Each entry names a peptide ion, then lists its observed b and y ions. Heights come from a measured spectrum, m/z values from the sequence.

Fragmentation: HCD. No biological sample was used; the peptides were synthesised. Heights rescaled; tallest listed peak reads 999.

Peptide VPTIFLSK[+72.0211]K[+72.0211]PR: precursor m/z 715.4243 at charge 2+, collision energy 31
#1 175.119	805 <y1>
#2 197.128	316 <b2>
#3 272.172	258 <y2>
#4 298.176	256 <b3>
#5 411.260	148 <b4>
#6 436.764	69 <y6++>
#7 472.288	245 <y3>
#8 510.298	22 <y7++>
#9 558.329	173 <b5>
#10 566.840	28 <y8++>
#11 617.364	39 <y9++>
#12 665.890	185 <y10++>
#13 671.413	38 <b6>
#14 672.404	154 <y4>
#15 758.445	30 <b7>
#16 759.436	470 <y5>
#17 872.520	609 <y6>
#18 1019.588	999 <y7>
#19 1132.672	352 <y8>
#20 1158.677	14 <b9>
#21 1233.720	329 <y9>
#22 1330.773	51 <y10>

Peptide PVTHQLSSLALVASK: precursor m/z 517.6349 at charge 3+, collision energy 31
#1 147.113	999 <y1>
#2 197.128	101 <b2>
#3 234.145	183 <y2>
#4 259.171	10 <y5++>
#5 282.150	284 <b5++>
#6 298.176	54 <b3>
#7 305.182	146 <y3>
#8 338.692	115 <b6++>
#9 382.208	95 <b7++>
#10 404.250	279 <y4>
#11 425.725	48 <b8++>
#12 435.235	238 <b4>
#13 517.785	448 <b10++>
#14 563.294	73 <b5>
#15 588.372	440 <y6>
#16 623.861	19 <b12++>
#17 659.380	123 <b13++>
#18 676.378	137 <b6>
#19 677.888	67 <y13++>
#20 701.456	96 <y7>
#21 727.422	74 <y14++>
#22 763.410	8 <b7>
#23 788.488	215 <y8>
#24 850.442	68 <b8>
#25 875.520	192 <y9>
#26 963.526	14 <b9>
#27 988.604	15 <y10>
#28 1034.563	36 <b10>

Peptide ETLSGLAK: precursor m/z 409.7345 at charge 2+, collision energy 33
#1 147.113	240 <y1>
#2 218.150	494 <y2>
#3 231.098	43 <b2>
#4 238.147	4 <y5++>
#5 294.689	13 <y6++>
#6 331.234	88 <y3>
#7 388.255	382 <y4>
#8 475.287	999 <y5>
#9 588.372	327 <y6>
#10 601.319	22 <b6>
#11 689.419	44 <y7>

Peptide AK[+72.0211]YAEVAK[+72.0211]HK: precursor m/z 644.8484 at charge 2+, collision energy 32
#1 147.113	249 <y1>
#2 272.160	999 <b2>
#3 284.172	178 <y2>
#4 435.224	171 <b3>
#5 484.288	54 <y3>
#6 509.272	135 <y8++>
#7 555.325	224 <y4>
#8 609.330	149 <y9++>
#9 635.304	39 <b5>
#10 654.393	154 <y5>
#11 783.436	188 <y6>
#12 854.473	312 <y7>
#13 1017.536	642 <y8>
#14 1142.584	13 <b9>

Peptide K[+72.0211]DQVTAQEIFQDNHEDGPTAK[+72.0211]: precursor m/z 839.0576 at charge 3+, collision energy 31
#1 110.071	189 <y1++>
#2 219.134	21 <y1>
#3 316.150	999 <b2>
#4 444.209	862 <b3>
#5 543.277	286 <b4>
#6 578.249	87 <y10++>
#7 616.812	14 <b10++>
#8 642.279	45 <y11++>
#9 644.325	124 <b5>
#10 715.362	75 <b6>
#11 772.355	239 <y13++>
#12 789.362	61 <y7>
#13 836.876	125 <y14++>
#14 900.905	76 <y15++>
#15 926.421	86 <y8>
#16 928.427	81 <b15++>
#17 936.424	155 <y16++>
#18 972.463	28 <b8>
#19 986.948	389 <y17++>
#20 1014.451	12 <b17++>
#21 1036.482	145 <y18++>
#22 1040.464	97 <y9>
#23 1155.491	221 <y10>
#24 1158.025	34 <y20++>
#25 1232.616	44 <b10>
#26 1283.550	60 <y11>
#27 1430.618	215 <y12>
#28 1543.702	131 <y13>
#29 1672.745	106 <y14>
#30 1855.846	12 <b15>

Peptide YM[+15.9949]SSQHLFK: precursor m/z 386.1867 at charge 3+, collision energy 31
#1 147.113	999 <y1>
#2 204.136	40 <y3++>
#3 272.666	61 <y4++>
#4 294.181	435 <y2>
#5 311.106	171 <b2>
#6 375.647	107 <b6++>
#7 398.138	36 <b3>
#8 407.265	123 <y3>
#9 423.727	405 <y7++>
#10 497.245	264 <y8++>
#11 544.324	194 <y4>
#12 613.229	45 <b5>
#13 672.383	109 <y5>
#14 750.288	36 <b6>
#15 759.415	150 <y6>
#16 846.447	59 <y7>
#17 863.372	10 <b7>

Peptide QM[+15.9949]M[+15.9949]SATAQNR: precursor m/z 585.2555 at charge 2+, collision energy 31
#1 175.119	438 <y1>
#2 276.101	453 <b2>
#3 289.162	227 <y2>
#4 417.220	542 <y3>
#5 488.258	776 <y4>
#6 510.169	17 <b4>
#7 521.226	119 <y9++>
#8 589.305	956 <y5>
#9 660.342	849 <y6>
#10 747.374	999 <y7>
#11 753.291	29 <b7>
#12 894.410	368 <y8>
#13 1041.445	47 <y9>